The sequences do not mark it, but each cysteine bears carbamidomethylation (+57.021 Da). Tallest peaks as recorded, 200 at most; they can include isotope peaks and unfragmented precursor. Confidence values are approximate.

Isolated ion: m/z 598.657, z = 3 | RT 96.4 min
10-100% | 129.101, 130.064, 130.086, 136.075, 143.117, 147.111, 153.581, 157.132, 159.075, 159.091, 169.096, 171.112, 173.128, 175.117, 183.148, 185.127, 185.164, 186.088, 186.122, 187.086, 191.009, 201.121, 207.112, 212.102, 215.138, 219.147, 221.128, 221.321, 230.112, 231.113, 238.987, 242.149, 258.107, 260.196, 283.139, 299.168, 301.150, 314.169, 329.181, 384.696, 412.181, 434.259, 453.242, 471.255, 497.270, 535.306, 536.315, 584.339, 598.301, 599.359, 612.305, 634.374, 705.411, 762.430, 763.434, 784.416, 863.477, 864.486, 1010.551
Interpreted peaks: 147.111 y1 +K | 260.196 y2 +L | 434.259 y4 +SS | 535.306 y5 +T | 634.374 y6 +V | 705.411 y7 +A | 762.430 y8 +G | 863.477 y9 +T | 1010.551 y10 +F | 171.112 b2 +VA | 242.149 b3 +A | 299.168 b4 +G | 471.255 b6 +TA | 584.339 b7 +L | 784.416 b9 +EA | 129.101 y1-H2O | 130.086 y1-NH3 | 497.270 y10-NH3 2+ | 453.242 b6-H2O | 143.117 a2 | 157.132 internal-AL-CO | 159.075 internal-GT | 173.128 internal-VT-CO | 185.127 internal-AL | 201.121 internal-VT | 212.102 internal-AGT-H2O | 230.112 internal-AGT | 301.150 internal-AAGT | 314.169 internal-ALE | 329.181 internal-TGAV | 763.434 y8 isotope | 864.486 y9 isotope
Peptide: VAAGTALEAFTGAVTSSLK - very high
Calculated mass: 1792.9571 Da
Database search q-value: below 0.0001
Stretches of unproven order: V1-A2, T5-A6, E8-A9

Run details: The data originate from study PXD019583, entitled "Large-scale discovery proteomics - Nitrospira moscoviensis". This one is from Nitrospira moscoviensis. Sample details: run type: fraction series; strain: M-1; genome: NZ_CP011801.1; material: cells; medium: NOB mineral salts medium with nitrite; setting: membrane bioreactor, steady state; extract: soluble protein fraction, high pH reversed-phase fractionated; fraction: high pH fraction 6. Proteins were proteolysed with trypsin. The spectra were recorded on Q Exactive.